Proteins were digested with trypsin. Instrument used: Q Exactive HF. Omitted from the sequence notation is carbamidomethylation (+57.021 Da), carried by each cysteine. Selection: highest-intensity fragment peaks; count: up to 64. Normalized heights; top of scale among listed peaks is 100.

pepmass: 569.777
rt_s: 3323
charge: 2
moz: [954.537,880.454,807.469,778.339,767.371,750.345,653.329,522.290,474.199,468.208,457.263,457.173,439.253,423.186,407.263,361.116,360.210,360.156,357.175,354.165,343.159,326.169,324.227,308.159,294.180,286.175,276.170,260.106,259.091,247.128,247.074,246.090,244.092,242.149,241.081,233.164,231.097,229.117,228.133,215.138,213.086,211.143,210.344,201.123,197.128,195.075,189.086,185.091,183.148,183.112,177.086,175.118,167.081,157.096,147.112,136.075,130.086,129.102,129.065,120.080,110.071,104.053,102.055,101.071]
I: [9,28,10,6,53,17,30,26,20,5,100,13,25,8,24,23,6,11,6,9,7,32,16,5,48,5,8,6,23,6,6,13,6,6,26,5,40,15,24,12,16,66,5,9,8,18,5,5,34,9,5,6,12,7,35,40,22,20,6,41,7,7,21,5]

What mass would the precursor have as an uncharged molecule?
1137.539 Da [(m/z − 1.00728) × 2].

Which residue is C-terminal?
K (lysine).

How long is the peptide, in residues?
Length: 9 residues.

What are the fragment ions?
y1 at 147.11, y2 at 294.18, y3 at 407.26, y4 at 522.29, y5 at 653.33, y6 at 767.37, y7 at 880.45, b2 at 259.09, y1-H2O at 129.10, y1-NH3 at 130.09, y2-H2O at 276.17, y6-NH3 at 750.35, b2-H2O at 241.08, b3-H2O at 354.17, b4-H2O at 468.21, a1 at 102.06, a2 at 231.10, internal-ELN at 357.18, internal-MDL at 360.16, internal-NMD at 361.12, internal-LNMD at 474.20, immonium M at 104.05, immonium F at 120.08

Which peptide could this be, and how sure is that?
EELNMDLFK
P(correct): 99%

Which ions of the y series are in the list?
y1, y2, y3, y4, y5, y6 and y7.